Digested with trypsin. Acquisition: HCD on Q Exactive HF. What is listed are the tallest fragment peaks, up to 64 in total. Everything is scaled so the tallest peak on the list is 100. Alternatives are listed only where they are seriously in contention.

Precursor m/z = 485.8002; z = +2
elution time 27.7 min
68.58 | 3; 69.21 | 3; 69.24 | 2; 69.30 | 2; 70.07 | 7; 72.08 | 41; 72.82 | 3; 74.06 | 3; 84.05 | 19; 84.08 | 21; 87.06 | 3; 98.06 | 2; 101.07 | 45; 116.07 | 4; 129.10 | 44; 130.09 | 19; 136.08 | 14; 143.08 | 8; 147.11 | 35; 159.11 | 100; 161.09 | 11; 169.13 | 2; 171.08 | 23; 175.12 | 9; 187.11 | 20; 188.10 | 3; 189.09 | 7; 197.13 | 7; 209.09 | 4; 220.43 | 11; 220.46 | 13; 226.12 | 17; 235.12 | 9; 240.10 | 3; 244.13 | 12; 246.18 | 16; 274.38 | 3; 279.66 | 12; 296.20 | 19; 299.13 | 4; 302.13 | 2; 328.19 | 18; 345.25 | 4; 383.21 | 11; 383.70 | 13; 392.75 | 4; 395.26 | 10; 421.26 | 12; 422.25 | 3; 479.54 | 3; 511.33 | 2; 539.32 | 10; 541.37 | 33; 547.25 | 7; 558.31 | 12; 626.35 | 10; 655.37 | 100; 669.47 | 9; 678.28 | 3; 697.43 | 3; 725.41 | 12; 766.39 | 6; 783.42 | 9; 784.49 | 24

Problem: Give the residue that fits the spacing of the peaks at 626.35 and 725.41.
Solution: With a residue mass of 99.07, valine (V) matches the gap of 99.06.

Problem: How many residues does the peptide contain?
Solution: 9 residues long.

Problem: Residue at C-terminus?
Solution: Lysine, K.

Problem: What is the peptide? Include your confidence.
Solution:
#1 SVDKPVVVK [99%]

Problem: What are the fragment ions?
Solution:
  159.11 a2
  129.10 y1-H2O
  72.08 immonium V
  147.11 y1
  541.37 y5
  784.49 y7
  84.08 immonium K-NH3
  187.11 b2
  130.09 y1-NH3
  296.20 PVV internal
  246.18 y2
  725.41 b7
  626.35 b6
  395.26 PVVV internal
  669.47 y6
  70.07 immonium P
  392.75 y7++
  345.25 y3
  697.43 a7
  302.13 b3
Probable second peptide in the scan: STQPHFVR/2 at m/z 486.26, with y1 175.12, b2 189.09, y3 421.26, y4 558.31, y5 655.37, y6 783.42